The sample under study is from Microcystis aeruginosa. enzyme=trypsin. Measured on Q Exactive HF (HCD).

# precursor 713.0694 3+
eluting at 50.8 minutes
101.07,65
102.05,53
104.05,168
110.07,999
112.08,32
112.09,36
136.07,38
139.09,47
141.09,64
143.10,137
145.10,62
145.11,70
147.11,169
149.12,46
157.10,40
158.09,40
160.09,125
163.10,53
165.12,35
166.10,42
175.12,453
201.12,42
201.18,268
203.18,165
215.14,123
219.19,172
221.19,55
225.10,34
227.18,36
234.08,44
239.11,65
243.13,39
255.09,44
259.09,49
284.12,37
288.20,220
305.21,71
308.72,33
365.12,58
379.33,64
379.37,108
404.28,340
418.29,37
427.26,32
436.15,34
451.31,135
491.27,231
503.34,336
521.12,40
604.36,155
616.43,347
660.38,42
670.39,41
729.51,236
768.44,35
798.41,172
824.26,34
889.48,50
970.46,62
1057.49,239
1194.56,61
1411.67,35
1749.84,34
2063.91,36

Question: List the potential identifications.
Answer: (+304.21)-VVLLLTHSGDFFTIDR (99%)

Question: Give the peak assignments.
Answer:
110.07 → imm(H)
175.12 → y_1
616.43 → b_3
404.28 → b_1
503.34 → b_2
1057.49 → y_9
729.51 → b_4
798.41 → y_6
215.14 → LT internal
239.11 → TH internal
970.46 → y_8
1194.56 → y_10
670.39 → b_10++
158.09 → y_1-NH3
112.09 → imm(R-NH3)
225.10 → HS internal

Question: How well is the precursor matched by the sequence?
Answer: Calc. m/z 713.0701, error -1.0 ppm.

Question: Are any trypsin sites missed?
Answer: None present.